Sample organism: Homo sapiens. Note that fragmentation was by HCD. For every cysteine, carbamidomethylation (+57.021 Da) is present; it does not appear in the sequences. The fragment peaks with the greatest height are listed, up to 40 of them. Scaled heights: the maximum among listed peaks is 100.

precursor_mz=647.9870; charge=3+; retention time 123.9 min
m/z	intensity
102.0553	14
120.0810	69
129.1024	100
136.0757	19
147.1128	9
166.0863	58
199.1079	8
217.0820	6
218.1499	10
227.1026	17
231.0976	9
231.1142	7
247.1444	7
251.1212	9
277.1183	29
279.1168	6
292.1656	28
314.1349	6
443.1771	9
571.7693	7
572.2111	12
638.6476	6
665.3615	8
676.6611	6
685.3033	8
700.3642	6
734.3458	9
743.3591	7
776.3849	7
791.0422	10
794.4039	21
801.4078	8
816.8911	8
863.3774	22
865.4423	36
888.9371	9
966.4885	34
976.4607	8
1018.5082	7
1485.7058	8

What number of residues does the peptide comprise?
Peptide length = 16 residues.

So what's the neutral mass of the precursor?
Multiplying (m/z − 1.00728) by 3 gives a neutral mass of 1940.939 Da.

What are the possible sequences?
YKPESEELTAERITEF (99%)

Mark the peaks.
102.0553 E immonium, 120.0810 F immonium, 136.0757 Y immonium, 166.0863 y1, 199.1079 PE-CO internal, 217.0820 ES internal, 227.1026 PE internal, 231.0976 TE internal, 251.1212 b4-NH3++, 277.1183 y2-H2O, 292.1656 b2, 314.1349 PES internal, 443.1771 PESE internal, 665.3615 y5, 685.3033 PESEEL internal, 794.4039 y6, 816.8911 y14-H2O++, 863.3774 b7, 865.4423 y7, 888.9371 b15++, 966.4885 y8, 976.4607 b8

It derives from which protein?
Protein disulfide-isomerase (P4HB, P07237), residues 327 to 342.

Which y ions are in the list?
y1, y5, y6, y7 and y8.

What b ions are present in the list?
b2, b7, b8 and b15.